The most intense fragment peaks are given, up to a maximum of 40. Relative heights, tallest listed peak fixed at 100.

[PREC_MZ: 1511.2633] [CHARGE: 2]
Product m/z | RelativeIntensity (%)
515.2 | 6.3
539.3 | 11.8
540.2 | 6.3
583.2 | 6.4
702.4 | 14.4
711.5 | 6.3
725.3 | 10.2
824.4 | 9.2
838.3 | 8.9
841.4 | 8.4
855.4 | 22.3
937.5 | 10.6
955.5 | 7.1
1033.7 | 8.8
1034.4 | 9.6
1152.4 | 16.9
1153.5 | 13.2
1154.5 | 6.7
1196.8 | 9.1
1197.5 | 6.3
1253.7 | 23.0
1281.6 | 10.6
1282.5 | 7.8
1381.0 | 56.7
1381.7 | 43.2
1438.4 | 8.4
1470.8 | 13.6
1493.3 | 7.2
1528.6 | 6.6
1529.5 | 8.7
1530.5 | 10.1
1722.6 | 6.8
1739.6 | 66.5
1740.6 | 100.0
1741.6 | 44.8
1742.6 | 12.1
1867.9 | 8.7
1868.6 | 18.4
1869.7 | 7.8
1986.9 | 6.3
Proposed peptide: SGDAAIINLVPTKPLC(triox)VESFSEYPPLGR
Probability: 40%
Observed mass: 3020.512 Da
Explained peaks: [(539.3, "y5"), (702.4, "y6"), (1281.6, "y11"), (1197.5, "y21^2+"), (515.2, "b6"), (855.4, "b9"), (1740.6, "b17"), (725.3, "b8-NH3"), (838.3, "b9-NH3"), (937.5, "b10-NH3"), (1033.7, "b11-H2O"), (1722.6, "b17-H2O"), (1034.4, "b11-NH3 or y18^2+"), (1152.4, "y10 or b12"), (1282.5, "y11 iso1")]

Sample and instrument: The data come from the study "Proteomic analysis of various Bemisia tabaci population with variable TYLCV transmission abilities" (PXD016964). The origin of the sample is Bemisia tabaci. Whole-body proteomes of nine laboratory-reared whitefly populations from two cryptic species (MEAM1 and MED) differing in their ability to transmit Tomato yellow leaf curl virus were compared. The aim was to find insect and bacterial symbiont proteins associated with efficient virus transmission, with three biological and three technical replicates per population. Sample conditions: material: whole adult insects; medium: cotton seedlings. Digestion enzyme: trypsin. Spectra were acquired on LTQ Orbitrap Velos. Fragments were measured at unit resolution, so match them within 0.5 m/z.